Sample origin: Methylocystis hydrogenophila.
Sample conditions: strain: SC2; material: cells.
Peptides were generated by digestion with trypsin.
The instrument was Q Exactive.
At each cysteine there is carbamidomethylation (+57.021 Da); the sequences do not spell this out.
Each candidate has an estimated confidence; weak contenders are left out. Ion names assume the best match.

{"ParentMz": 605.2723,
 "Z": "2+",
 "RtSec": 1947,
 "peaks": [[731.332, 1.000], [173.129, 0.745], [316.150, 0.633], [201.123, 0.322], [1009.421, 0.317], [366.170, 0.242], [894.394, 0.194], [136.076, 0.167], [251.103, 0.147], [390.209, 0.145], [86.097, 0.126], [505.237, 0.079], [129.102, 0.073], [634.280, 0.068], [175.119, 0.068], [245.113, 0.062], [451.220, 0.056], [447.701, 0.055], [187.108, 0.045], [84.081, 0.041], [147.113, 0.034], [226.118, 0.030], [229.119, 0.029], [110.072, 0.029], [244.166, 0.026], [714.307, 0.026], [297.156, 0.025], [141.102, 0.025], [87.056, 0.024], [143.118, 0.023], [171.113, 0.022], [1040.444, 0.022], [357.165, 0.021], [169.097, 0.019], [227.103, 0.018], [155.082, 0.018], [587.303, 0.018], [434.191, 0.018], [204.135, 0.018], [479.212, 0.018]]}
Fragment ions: 175.119: y1+, 390.209: y4+, 505.237: y5+, 634.280: y6+, 731.332: y7+, 366.170: y7++, 894.394: y8+, 447.701: y8++, 1009.421: y9+, 201.123: b2+, 316.150: b3+, 479.212: b4+, 714.307: y7-NH3+, 357.165: y7-H2O++, 173.129: a2+, 451.220: a4+, 227.103: PE internal, 229.119: LD internal, 86.097: L/I immonium, 136.076: Y immonium
Likeliest peptide: SLDYPEDSAGR
Chance of being right: 99%
Not ruled out: none in contention
PTMs: none
Chemical formula: C50H76N14O21
Error: -0.7 ppm
Explained intensity: 86%
Bonds covered: 7 of 10
Observed mass: 1208.530 Da
Order taken from the database: S1-L2, S8-G10